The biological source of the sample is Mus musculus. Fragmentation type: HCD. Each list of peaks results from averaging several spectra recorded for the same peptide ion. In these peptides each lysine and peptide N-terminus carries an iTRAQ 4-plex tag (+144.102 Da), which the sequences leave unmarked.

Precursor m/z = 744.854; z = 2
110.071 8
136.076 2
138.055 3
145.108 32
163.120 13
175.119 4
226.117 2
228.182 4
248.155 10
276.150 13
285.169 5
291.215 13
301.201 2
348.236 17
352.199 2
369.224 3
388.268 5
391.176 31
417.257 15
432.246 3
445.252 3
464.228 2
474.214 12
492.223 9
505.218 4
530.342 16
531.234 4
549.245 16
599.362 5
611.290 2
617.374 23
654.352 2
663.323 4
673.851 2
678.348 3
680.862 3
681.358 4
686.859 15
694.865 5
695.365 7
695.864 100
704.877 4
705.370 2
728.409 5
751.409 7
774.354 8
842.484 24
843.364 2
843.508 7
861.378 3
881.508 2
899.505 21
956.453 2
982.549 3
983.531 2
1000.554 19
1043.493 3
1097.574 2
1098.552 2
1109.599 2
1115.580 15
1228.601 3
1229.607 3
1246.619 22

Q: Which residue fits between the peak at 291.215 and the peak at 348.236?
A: That is a gap of 57.021, so it matches glycine (G) (residue mass 57.021).

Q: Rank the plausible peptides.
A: MDTGPQSLS[Phospho]GK [0.99]

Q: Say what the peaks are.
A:
145.108	whole tag
226.117	int PQ
248.155	a1
276.150	b1
291.215	y1
348.236	y2
391.176	b2
417.257	y3-H3PO4
464.228	a3
474.214	b3-H2O
492.223	b3
530.342	y4-H3PO4
531.234	b4-H2O
549.245	b4
611.290	y4-NH3
617.374	y5-H3PO4
695.864	precursor-H3PO4^2
774.354	b6
842.484	y7-H3PO4
899.505	y8-H3PO4
956.453	b8-H2O
1000.554	y9-H3PO4
1043.493	b9-H3PO4
1115.580	y10-H3PO4

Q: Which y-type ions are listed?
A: y1 and y2.

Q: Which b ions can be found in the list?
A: b1, b2, b3, b4 and b6.

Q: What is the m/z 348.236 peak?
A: The peak at m/z 348.236 comes from y2, that is, the last 2 residues (GK), charge 1+.

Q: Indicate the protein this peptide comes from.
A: General transcription factor IIF subunit 1 (Gtf2f1, Q3THK3), residues 425 to 435.